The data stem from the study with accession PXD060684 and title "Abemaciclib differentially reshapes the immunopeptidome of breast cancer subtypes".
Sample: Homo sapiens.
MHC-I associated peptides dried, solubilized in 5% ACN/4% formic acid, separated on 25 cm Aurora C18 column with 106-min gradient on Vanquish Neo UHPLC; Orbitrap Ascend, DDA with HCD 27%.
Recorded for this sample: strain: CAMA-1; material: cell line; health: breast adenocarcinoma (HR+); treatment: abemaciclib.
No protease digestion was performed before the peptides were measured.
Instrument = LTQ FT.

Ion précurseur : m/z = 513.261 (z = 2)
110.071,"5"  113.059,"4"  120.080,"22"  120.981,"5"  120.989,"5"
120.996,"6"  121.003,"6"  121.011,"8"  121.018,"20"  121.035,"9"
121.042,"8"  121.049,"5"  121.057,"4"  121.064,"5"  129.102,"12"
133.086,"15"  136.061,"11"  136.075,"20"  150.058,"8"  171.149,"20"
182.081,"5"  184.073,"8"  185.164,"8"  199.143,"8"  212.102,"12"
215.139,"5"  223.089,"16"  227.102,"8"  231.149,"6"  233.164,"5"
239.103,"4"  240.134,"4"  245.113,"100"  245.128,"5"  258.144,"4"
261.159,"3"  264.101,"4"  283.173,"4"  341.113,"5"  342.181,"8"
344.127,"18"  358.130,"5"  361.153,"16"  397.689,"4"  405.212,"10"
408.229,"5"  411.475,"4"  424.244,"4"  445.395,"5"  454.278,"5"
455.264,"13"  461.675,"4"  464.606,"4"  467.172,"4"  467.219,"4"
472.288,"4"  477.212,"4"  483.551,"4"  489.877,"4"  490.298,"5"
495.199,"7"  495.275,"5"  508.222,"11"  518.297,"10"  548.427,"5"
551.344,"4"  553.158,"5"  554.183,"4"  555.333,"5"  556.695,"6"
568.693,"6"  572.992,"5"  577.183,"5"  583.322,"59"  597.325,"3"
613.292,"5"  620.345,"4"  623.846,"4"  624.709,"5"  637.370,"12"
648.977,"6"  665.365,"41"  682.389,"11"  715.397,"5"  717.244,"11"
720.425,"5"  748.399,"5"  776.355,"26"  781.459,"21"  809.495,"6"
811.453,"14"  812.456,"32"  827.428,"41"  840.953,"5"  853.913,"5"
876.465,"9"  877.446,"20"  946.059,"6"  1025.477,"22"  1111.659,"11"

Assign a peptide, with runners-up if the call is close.
KEFIFPNM
Estimated probability: 0.99
Not ruled out: nothing close

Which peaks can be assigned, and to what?
120.080 imm(F), 150.058 y1, 240.134 b2-18, 258.144 b2, 264.101 y2, 344.127 y3-17, 361.153 y3, 405.212 b3, 490.298 a4, 508.222 y4, 518.297 b4, 637.370 a5, 665.365 b5, 876.465 b7

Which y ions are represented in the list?
y1, y2, y3 and y4.

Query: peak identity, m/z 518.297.
At m/z 518.297: b4, corresponding to the first 4 residues (KEFI), charge 1+.

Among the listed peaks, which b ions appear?
b2, b3, b4, b5 and b7.